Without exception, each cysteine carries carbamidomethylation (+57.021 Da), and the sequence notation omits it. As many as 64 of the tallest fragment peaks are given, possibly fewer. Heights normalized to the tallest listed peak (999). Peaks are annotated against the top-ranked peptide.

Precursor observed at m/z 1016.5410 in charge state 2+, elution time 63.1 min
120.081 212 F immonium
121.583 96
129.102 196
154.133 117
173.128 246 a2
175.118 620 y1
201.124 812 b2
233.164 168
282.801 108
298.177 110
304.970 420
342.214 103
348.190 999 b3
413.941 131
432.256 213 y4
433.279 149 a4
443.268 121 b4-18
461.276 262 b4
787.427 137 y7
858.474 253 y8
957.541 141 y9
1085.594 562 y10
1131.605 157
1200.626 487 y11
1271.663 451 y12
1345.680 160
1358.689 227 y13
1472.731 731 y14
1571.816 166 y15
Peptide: TVFLVNSAN[+0.9840]QVAQQVSAVR (99%)
Calculated monoisotopic mass: 2031.0749 Da
Precursor mass error: -3.7 ppm
Matched intensity: 79%
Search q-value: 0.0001
Protein match: Endoribonuclease Dicer (Dicer1, Q8R418)
Protein positions: 96-114
Observed mass: 2031.067 Da
Order not fixed by the main ion series: T1-V2, Q13-V15, S16-V18

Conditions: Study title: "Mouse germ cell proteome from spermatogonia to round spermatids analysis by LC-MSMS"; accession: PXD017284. The analysed material came from Mus musculus. Sample conditions: material: male germ cells; fraction: fraction 4. The protease used was trypsin. Instrument used: Q Exactive HF. Fragmentation used: HCD.